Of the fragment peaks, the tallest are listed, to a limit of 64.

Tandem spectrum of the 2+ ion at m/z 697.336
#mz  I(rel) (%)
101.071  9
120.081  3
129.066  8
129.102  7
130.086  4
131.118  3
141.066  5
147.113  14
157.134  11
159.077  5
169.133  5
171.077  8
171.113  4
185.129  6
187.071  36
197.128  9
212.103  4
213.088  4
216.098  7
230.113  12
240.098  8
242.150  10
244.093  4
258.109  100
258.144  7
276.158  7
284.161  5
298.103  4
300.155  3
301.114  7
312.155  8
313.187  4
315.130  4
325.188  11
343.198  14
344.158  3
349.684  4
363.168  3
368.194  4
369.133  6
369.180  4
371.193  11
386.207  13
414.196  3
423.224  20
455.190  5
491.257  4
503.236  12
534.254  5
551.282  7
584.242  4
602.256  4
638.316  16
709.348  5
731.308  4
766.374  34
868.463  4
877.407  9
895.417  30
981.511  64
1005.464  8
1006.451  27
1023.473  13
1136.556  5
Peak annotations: 147.11 y1, 276.16 y2, 423.22 y3, 551.28 y4, 638.32 y5, 709.35 y6, 766.37 y7, 895.42 y8, 1023.47 y9, 1136.56 y10, 187.07 b2, 258.11 b3, 371.19 b4, 129.10 y1-H2O, 130.09 y1-NH3, 258.14 y2-H2O, 534.25 y4-NH3, 877.41 y8-H2O, 1005.46 y9-H2O, 1006.45 y9-NH3, 503.24 y9-H2O++, 240.10 b3-H2O, 159.08 a2, 230.11 a3, 343.20 a4, 129.07 internal-GA, 157.13 internal-AL-CO, 185.13 internal-AL, 216.10 internal-SQ, 242.15 internal-LQ, 300.16 internal-DAL, 313.19 internal-ALQ, 315.13 internal-QEG, 344.16 internal-GASQ, 363.17 internal-SQF, 101.07 imm. Q, 120.08 imm. F
Possible sequences:
1) ADALQEGASQFEK	confident
Backbone bonds with an ion: 11 of 12 | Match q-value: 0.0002 | Protein match: Synaptobrevin-1 (snb-1, O02495) | Species: Caenorhabditis elegans | Neutral mass: 1392.657 Da

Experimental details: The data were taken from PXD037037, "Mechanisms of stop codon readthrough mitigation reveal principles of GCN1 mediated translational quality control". Species in the dataset: Caenorhabditis elegans and Homo sapiens. Cleavage enzyme: trypsin. Instrument: Q Exactive HF, HCD.